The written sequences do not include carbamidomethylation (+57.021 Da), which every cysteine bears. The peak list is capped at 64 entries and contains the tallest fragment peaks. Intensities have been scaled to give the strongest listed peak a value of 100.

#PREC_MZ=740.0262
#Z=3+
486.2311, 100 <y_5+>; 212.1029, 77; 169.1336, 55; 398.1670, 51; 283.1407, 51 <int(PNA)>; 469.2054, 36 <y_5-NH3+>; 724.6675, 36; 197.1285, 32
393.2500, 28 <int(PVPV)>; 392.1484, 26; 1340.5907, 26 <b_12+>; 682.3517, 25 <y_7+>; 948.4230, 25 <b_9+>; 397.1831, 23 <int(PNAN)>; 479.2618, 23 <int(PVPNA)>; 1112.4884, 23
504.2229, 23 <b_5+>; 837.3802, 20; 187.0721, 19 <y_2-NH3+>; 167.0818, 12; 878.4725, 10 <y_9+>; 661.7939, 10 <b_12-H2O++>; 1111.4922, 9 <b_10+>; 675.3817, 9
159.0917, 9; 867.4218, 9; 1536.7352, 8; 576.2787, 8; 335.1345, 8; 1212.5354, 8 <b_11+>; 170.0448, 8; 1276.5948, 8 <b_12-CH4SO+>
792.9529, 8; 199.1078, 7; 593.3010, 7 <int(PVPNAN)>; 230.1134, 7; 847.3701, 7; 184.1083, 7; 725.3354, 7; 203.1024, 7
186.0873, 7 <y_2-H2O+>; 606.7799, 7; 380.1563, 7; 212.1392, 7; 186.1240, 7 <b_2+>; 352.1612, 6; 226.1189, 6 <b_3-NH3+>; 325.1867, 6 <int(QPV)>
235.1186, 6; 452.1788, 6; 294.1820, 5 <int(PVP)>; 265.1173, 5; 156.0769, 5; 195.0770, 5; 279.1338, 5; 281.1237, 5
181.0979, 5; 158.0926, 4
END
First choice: GKGM(ox)NPPSYYTQPVPVPNANA (probable)
Modifications: oxidation on M4 | Chemical formula: C98H148N26O31S | Calculated monoisotopic mass: 2217.0525 Da | Error: +1.9 ppm | Share of listed intensity explained: 47% | Bond coverage: 8 of 20 | Neutral mass: 2217.057 Da | Order not fixed by the main ion series: G1-K2, G3-N5, P6-Y9, P13-V14, P15-V16, P17-A21

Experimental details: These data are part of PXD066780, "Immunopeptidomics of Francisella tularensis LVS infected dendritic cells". Proteolytic digestion was not part of the sample preparation. For these measurements the instrument was Q Exactive.